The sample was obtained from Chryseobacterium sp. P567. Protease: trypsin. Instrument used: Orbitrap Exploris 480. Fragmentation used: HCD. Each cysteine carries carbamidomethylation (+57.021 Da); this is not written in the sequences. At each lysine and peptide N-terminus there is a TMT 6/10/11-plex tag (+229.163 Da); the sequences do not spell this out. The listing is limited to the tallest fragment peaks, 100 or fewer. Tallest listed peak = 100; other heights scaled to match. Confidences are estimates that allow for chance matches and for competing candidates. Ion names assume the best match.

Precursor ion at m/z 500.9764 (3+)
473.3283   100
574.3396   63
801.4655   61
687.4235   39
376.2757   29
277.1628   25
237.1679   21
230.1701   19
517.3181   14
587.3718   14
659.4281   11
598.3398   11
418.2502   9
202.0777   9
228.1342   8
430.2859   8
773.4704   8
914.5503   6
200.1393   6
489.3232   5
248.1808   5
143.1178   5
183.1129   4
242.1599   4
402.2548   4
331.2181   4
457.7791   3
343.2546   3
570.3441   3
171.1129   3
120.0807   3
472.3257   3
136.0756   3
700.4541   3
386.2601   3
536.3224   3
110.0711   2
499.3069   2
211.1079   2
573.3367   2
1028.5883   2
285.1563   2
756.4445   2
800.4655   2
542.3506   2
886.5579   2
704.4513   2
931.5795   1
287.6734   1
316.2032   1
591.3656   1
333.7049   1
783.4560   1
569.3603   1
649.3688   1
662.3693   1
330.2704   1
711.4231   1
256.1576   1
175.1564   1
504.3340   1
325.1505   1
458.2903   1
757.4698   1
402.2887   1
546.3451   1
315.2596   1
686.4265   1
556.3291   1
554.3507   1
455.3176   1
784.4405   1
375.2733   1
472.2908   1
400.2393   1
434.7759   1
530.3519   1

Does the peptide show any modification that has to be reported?
The answer is no.

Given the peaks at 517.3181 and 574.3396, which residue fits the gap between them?
The separation is 57.0215, consistent with glycine (G) at residue mass 57.0215.

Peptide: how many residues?
Its length is 10 residues.

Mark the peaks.
143.1178 int. GL-CO; 171.1129 int. GL; 200.1393 int. LN-CO; 228.1342 int. LN; 230.1701 intact tag; 237.1679 y(2)++; 285.1563 int. GLN; 331.2181 b(1); 376.2757 y(1); 400.2393 b(2)-H2O; 418.2502 b(2); 455.3176 y(2)-H2O; 473.3283 y(2); 489.3232 a(3); 499.3069 b(3)-H2O; 517.3181 b(3); 546.3451 a(4); 556.3291 b(4)-H2O; 569.3603 y(3)-H2O; 570.3441 y(3)-NH3; 574.3396 b(4); 587.3718 y(3); 659.4281 a(5); 687.4235 b(5); 700.4541 y(4); 773.4704 a(6); 783.4560 b(6)-H2O; 784.4405 b(6)-NH3; 801.4655 b(6); 886.5579 a(7); 914.5503 b(7); 1028.5883 b(8)

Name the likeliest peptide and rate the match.
  TSVGLNLNPK | 0.99

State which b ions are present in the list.
b1, b2, b3, b4, b5, b6, b7 and b8.

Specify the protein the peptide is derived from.
SusC/RagA family TonB-linked outer membrane protein (EU348_09365, A0A411DLY8, Chryseobacterium indologenes), residues 275 to 284; it is shared, with other genes numbering 1.

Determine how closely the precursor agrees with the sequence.
The mass error is -0.2 ppm, as the calculated m/z is 500.9765.